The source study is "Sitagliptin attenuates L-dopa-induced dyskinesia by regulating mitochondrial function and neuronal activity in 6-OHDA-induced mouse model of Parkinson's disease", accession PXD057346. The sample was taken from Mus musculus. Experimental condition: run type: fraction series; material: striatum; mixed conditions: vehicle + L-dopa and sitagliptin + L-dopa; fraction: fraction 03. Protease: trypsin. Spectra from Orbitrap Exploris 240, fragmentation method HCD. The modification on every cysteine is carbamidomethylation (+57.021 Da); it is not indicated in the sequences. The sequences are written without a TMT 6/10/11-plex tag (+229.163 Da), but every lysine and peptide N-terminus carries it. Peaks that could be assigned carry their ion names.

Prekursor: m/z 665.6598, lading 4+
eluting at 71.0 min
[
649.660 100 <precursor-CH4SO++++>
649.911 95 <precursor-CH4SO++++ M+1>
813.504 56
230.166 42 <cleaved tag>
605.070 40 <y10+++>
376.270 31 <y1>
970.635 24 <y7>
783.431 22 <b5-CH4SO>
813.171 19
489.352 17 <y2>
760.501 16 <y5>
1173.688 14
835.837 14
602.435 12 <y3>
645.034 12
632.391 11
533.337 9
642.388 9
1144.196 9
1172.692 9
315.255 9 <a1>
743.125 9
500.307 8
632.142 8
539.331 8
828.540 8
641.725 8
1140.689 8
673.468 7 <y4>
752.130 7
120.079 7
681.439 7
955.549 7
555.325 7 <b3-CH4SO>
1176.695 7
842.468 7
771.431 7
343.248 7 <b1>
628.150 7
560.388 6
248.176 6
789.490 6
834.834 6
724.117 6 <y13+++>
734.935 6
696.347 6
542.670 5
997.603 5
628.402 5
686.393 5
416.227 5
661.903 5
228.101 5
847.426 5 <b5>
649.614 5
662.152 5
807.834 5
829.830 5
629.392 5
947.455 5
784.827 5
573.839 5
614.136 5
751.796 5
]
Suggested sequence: LM(ox)EIDQKKPLSAIIK
Certainty: 99%
Mods: oxidation on M2
Error: -16.1 ppm
Cleavages seen: 9 of 14
Protein: Engulfment and cell motility protein 1 (Elmo1, Q8BPU7)
Position in protein: 21-35
Precursor neutral mass: 2658.610 Da
Order not fixed by the main ion series: E3-D5, Q6-K8, P9-L10